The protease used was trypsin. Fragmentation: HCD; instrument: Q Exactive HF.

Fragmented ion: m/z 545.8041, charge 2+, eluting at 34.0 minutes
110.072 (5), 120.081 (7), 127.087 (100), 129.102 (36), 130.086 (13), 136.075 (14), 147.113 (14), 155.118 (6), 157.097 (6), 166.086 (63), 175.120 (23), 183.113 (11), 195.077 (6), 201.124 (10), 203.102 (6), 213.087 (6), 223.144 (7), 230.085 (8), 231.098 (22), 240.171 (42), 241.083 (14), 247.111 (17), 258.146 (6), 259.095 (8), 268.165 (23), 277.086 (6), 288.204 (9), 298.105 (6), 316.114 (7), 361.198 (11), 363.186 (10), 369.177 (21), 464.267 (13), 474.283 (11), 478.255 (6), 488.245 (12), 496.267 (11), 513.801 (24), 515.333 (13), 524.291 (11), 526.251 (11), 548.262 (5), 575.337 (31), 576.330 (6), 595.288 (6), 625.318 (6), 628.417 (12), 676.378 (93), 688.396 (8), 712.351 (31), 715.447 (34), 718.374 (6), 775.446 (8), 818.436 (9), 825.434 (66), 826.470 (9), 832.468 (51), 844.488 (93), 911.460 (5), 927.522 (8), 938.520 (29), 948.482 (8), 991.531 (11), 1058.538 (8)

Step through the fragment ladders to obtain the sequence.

Precursor: m/z 545.8041; charge: 2+; neutral mass: 1089.594 Da.

Series: y; read from: C-terminus; start: water plus a proton (19.018):
y1 175.120: +156.102 = R
y2 288.204: +113.084 = L/I
y4 515.333: +227.129 = a gap that may be A + R, or L/I + N, or Q + V (this step gives no order)
y5 628.417: +113.084 = L/I
y6 715.447: +87.030 = S
y7 844.488: +129.041 = E
y8 991.531: +147.043 = M(+15.99)
What remains between the final y ion and the whole peptide (MH+)? 99.07 = V

Reading, N- to C-terminus: VM(ox)ESL[227.129]LR (unresolved stretches are given as masses). Read L as L or I.

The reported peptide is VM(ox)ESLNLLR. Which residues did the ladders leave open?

NL weighs 227.127, for the gap of 227.129.
Total: 1089.585 Da calculated, 1089.594 Da from the precursor.

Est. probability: 90%
Identified fragments: y1 175.120, b2-CH4SO 183.113, b2 247.111, y2 288.204, y8-CH4SO++ 464.267, y8++ 496.267, prec-CH4SO++ 513.801, y4 515.333, y5 628.417, y6 715.447, y7 844.488, y8-CH4SO 927.522, y8 991.531